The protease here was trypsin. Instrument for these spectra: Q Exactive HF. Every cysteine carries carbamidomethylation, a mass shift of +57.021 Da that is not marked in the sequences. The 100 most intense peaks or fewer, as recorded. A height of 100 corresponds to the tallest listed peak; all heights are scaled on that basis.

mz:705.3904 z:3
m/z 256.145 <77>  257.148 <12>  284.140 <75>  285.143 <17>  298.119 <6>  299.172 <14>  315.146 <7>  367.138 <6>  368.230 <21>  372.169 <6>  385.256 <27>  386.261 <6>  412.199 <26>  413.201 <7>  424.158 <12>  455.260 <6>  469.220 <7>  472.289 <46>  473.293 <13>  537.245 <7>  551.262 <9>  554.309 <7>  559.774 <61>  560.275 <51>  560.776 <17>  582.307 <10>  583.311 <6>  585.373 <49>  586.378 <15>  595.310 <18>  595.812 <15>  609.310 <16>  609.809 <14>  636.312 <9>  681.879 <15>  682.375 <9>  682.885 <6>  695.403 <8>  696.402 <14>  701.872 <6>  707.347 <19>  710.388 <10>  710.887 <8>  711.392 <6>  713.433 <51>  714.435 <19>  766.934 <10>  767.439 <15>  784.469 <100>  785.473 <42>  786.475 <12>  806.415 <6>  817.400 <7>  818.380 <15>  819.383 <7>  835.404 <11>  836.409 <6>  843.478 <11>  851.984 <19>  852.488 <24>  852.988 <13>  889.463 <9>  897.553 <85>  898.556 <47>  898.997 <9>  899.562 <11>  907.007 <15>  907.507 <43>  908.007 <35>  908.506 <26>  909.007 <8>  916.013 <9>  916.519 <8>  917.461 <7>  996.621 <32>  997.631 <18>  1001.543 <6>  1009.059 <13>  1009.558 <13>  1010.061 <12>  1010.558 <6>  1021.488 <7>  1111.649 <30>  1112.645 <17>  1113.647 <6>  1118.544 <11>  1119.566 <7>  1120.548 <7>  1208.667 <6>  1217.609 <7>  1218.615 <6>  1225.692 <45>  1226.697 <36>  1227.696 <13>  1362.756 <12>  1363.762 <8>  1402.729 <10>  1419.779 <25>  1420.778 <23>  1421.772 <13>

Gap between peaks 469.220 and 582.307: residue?
The spacing comes out at 113.087. That corresponds to leucine or isoleucine (L/I), residue mass 113.084.

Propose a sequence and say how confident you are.
1. PWQGLIGHNDVLAQLSPLR, probability 0.99

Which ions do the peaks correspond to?
256.145: a2
257.148: a2 isotope
284.140: b2
285.143: b2 isotope
299.172: internal QGL
315.146: internal WQ
367.138: internal HND
368.230: y3-NH3
372.169: internal WQG
385.256: y3
386.261: y3 isotope
412.199: b3
413.201: b3 isotope
424.158: internal GHND
455.260: y4-NH3
469.220: b4
472.289: y4
473.293: y4 isotope
551.262: b10-NH3²⁺
554.309: a5
559.774: b10²⁺
560.275: b10²⁺ isotope
560.776: b10²⁺ 2nd isotope
582.307: b5
583.311: b5 isotope
585.373: y5
586.378: y5 isotope
609.310: b11²⁺
609.809: b11²⁺ isotope
681.879: y12²⁺
682.375: y12²⁺ isotope
696.402: y6-NH3
701.872: y13-NH3²⁺
710.388: y13²⁺
710.887: y13²⁺ isotope
711.392: y13²⁺ 2nd isotope
713.433: y6
714.435: y6 isotope
766.934: y14²⁺
767.439: y7-NH3
784.469: y7
785.473: y7 isotope
786.475: y7 2nd isotope
843.478: y16-NH3²⁺
851.984: y16²⁺
852.488: y16²⁺ isotope
852.988: y16²⁺ 2nd isotope
889.463: b8
897.553: y8
898.556: y8 isotope
899.562: y8 2nd isotope
907.007: y17-H2O²⁺
907.507: y17-NH3²⁺
908.007: y17-NH3²⁺ isotope
908.506: y17-NH3²⁺ 2nd isotope
909.007: y17-NH3²⁺ 3rd isotope
916.013: y17²⁺
916.519: y17²⁺ isotope
996.621: y9
997.631: y9 isotope
1009.059: y18²⁺
1009.558: y18²⁺ isotope
1010.061: y18²⁺ 2nd isotope
1010.558: y18²⁺ 3rd isotope
1111.649: y10
1112.645: y10 isotope
1113.647: y10 2nd isotope
1118.544: b10
1208.667: y11-NH3
1217.609: b11
1218.615: b11 isotope
1225.692: y11
1226.697: y11 isotope
1227.696: y11 2nd isotope
1362.756: y12
1363.762: y12 isotope
1419.779: y13
1420.778: y13 isotope
1421.772: y13 2nd isotope

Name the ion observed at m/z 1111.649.
m/z 1111.649, ion y10, the last 10 residues (DVLAQLSPLR), charge 1+.

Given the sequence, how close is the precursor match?
By calculation the m/z is 705.3884, which means an error of +2.9 ppm.